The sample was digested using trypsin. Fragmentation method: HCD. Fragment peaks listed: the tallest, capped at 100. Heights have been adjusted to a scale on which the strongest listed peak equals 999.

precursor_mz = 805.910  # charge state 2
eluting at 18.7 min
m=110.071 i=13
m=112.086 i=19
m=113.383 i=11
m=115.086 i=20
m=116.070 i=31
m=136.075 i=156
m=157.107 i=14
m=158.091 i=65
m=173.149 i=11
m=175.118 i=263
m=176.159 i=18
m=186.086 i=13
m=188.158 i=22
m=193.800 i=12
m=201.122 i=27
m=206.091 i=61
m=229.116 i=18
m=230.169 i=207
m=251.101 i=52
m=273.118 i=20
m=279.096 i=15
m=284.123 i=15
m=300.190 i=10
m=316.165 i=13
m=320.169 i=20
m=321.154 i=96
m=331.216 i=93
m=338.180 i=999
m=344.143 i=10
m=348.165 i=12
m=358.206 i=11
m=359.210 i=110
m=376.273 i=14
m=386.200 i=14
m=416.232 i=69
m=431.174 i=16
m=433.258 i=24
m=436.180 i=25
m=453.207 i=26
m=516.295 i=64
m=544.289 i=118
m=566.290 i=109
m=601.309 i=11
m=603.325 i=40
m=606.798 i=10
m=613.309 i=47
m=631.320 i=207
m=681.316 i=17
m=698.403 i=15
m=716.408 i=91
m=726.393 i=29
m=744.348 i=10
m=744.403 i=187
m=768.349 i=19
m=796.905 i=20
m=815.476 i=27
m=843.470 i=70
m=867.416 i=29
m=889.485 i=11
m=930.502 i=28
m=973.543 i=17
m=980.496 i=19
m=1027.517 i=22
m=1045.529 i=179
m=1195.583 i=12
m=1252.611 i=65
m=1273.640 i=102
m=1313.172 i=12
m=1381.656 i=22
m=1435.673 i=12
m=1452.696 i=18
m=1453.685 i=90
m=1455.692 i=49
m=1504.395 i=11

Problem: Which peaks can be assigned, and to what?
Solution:
  112.086 immonium R-NH3
  136.075 immonium Y
  157.107 y1-H2O+
  158.091 y1-NH3+
  175.118 y1+
  186.086 GQ internal
  201.122 SL internal
  229.116 DI internal
  230.169 tag ion
  251.101 DY-CO internal
  273.118 GQS internal
  279.096 DY internal
  300.190 SLV internal
  320.169 y2-H2O+
  321.154 y2-NH3+
  331.216 a1+
  338.180 y2+
  344.143 DID internal
  359.210 b1+
  386.200 GQSL internal
  416.232 b2+
  431.174 SDID internal
  436.180 y3-NH3+
  453.207 y3+
  516.295 a3+
  544.289 b3+
  566.290 y4+
  603.325 a4+
  613.309 b4-H2O+
  631.320 b4+
  681.316 y5+
  716.408 a5+
  726.393 b5-H2O+
  744.403 b5+
  768.349 y6+
  796.905 precursor-H2O++
  815.476 a6+
  843.470 b6+
  867.416 y7+
  930.502 b7+
  980.496 y8+
  1027.517 b8-H2O+
  1045.529 b8+
  1195.583 y10+
  1252.611 y11+
  1273.640 b10+

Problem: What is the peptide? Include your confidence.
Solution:
1. [+229.1629]-EGQSLVSDIDYR [0.99]

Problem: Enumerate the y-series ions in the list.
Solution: y1, y2, y3, y4, y5, y6, y7, y8, y10 and y11.

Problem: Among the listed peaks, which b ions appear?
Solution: b1, b2, b3, b4, b5, b6, b7, b8 and b10.